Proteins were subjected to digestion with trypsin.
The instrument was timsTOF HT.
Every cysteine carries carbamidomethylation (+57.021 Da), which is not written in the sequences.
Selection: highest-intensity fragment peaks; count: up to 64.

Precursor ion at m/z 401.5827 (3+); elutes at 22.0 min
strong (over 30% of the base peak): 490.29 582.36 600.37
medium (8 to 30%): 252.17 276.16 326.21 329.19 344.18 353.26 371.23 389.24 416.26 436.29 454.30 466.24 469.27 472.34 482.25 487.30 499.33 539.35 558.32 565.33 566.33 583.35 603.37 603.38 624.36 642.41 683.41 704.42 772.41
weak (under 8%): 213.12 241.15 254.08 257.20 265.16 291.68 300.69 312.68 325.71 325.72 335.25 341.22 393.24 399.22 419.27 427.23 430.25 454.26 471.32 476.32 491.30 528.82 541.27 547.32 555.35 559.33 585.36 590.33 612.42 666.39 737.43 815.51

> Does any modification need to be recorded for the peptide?
No.

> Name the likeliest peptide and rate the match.
KKLETITIEK
Confidence: 99%

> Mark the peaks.
257.20: b2; 276.16: y2; 291.68: b5-H2O^2+; 300.69: b5^2+; 344.18: internal LET; 371.23: y3-H2O; 389.24: y3; 490.29: y4; 499.33: b4; 528.82: b9^2+; 582.36: b5-H2O; 583.35: b5-NH3; 585.36: y5-H2O; 600.37: b5; 603.37: y5; 704.42: y6

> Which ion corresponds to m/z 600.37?
The peak at m/z 600.37 is b5: the first 5 residues (KKLET), charge 1+.